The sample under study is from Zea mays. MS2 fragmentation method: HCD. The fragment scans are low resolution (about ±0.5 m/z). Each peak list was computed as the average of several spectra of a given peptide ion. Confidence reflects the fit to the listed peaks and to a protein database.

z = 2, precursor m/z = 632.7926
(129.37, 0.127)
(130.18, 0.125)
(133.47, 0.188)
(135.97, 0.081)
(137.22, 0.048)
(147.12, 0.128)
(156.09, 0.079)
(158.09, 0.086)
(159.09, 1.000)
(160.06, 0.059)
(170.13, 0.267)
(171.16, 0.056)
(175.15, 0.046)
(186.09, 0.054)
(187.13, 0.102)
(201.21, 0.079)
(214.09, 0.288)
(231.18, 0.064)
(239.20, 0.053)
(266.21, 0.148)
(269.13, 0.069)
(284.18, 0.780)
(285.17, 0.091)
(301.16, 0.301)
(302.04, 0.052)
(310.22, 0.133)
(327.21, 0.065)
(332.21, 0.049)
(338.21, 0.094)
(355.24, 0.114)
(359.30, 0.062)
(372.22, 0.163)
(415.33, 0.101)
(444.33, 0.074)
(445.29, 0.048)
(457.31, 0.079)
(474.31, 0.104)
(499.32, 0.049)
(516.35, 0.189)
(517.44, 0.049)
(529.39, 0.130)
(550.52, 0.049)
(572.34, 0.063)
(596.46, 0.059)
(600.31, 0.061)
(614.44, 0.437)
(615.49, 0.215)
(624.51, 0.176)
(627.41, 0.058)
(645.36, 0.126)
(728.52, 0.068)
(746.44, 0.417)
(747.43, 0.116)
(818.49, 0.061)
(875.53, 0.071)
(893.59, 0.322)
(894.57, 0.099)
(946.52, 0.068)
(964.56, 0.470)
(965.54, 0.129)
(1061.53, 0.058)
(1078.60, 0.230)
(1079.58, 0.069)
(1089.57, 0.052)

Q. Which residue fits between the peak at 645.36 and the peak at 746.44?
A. The gap comes to 101.08. The residue that fits is threonine (T), residue mass 101.05.

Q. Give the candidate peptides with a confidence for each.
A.
  WNAFTETMHK [confident]

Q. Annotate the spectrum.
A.
y1 147.12
y2-H2O 266.21
y2 or b2-NH3 284.18
b2 301.16
b3-NH3 355.24
b3 372.22
y3 415.33
y4-NH3 499.32
y4 516.35
y4 M+1 517.44
y5-H2O 627.41
y5 645.36
y6-H2O 728.52
y6 746.44
y6 M+1 747.43
y7-H2O 875.53
y7 893.59
y7 M+1 894.57
y8-H2O 946.52
y8 964.56
y8 M+1 965.54
y9-NH3 1061.53
y9 1078.60
y9 M+1 1079.58